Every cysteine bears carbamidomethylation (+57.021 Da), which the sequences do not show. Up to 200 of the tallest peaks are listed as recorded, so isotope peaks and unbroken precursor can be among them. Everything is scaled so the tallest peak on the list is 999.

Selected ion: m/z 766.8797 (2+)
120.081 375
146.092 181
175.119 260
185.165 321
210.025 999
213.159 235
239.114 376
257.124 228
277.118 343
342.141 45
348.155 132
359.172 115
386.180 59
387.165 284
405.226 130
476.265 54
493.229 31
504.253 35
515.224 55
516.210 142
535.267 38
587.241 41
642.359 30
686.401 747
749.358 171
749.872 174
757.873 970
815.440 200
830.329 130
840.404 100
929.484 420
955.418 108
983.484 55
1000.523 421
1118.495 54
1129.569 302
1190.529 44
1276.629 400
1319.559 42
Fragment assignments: 175.119 (y1 +R); 405.226 (y3 +MV); 476.265 (y4 +A); 686.401 (y6 +PL); 815.440 (y7 +E); 929.484 (y8 +N); 1000.523 (y9 +A); 1129.569 (y10 +E); 1276.629 (y11 +F); 257.124 (b2 +QQ); 239.114 (b2-H2O); 386.180 (b3-H2O); 387.165 (b3-NH3); 515.224 (b4-H2O); 516.210 (b4-NH3); 587.241 (b5-NH3); 830.329 (b7-NH3); 757.873 (precursor-H2O++); 277.118 (FE internal); 348.155 (FEA internal); 120.081 (imm(F))
Potential peptides:
1. QQFEANEPLAMVR (confidence 99%)
Modified residues: none; Formula: C66H105N19O21S; Precursor mass error: -0.3 ppm; Intensity explained: 69%; Backbone bonds with an ion: 9 of 12; Protein match: UBX domain-containing protein 1 (ubxn-1, Q9TXH9); Residues: 237-249; Protein's organism: Caenorhabditis elegans; Measured neutral mass: 1531.745 Da; Order taken from the database: P8-L9, M11-V12

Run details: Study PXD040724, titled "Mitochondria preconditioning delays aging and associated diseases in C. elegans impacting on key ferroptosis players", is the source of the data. Organism of origin: Caenorhabditis elegans. The sample: material: whole worms; extract: tryptic digest of worm lysate. Proteolytic enzyme: trypsin. Instrument used: Q Exactive.